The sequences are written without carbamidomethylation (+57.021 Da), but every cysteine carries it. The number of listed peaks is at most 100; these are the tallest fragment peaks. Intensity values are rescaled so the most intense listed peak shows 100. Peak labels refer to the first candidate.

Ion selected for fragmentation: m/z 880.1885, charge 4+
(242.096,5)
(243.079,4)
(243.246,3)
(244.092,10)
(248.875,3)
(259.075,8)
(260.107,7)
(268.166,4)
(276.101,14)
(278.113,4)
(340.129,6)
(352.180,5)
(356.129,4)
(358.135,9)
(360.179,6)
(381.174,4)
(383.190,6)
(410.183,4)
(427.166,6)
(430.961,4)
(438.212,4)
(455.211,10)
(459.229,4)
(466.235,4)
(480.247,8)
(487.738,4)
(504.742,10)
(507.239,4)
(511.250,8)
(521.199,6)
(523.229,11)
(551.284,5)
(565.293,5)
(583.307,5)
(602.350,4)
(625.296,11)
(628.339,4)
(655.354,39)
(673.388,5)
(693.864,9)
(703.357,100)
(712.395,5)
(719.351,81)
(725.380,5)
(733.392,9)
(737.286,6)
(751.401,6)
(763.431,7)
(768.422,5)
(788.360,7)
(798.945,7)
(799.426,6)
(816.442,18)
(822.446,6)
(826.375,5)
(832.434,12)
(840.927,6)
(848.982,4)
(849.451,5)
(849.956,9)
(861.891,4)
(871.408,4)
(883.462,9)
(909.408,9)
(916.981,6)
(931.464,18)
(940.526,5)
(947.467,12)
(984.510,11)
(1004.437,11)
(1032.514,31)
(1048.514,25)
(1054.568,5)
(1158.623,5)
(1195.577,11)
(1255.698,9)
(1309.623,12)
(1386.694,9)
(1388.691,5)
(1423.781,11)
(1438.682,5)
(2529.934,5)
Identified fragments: b2-NH3+ 259.08, internal PAV 268.17, b2+ 276.10, y6++ 352.18, b3-NH3+ 356.13, internal NEN 358.14, internal APDV 383.19, b4-NH3+ 427.17, y8++ 466.24, internal PAPDV 480.25, y4+ 507.24, internal PAVNE 511.25, internal NENY 521.20, b5-H2O+ 523.23, internal PAPDVA 551.28, internal PDVATV 583.31, internal PAVNEN 625.30, y6+ 703.36, b16++ 799.43, y7+ 816.44, b8+ 826.38, b17-H2O++ 840.93, b17++ 849.96, b9-H2O+ 909.41, y8+ 931.46, y9+ 1032.51, y10+ 1195.58, y11+ 1309.62, y12+ 1438.68
Sequence: QM[Oxidation]PAPDVATVAATSKLTPAVNENYTDIPVSNMR - 90%
Modified residues: oxidation on M2; Calculated mass: 3516.7229 Da; Measured neutral mass: 3516.725 Da; Residues whose order the peaks leave open: Q1-M2, P3-A8, T9-L16, P18-N21, P28-V29, S30-R33

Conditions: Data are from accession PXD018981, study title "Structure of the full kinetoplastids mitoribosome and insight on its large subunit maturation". Species in the dataset: Leishmania tarentolae and Trypanosoma cruzi cruzi. Peptides were produced with trypsin as the protease. MS/MS acquired on Q Exactive.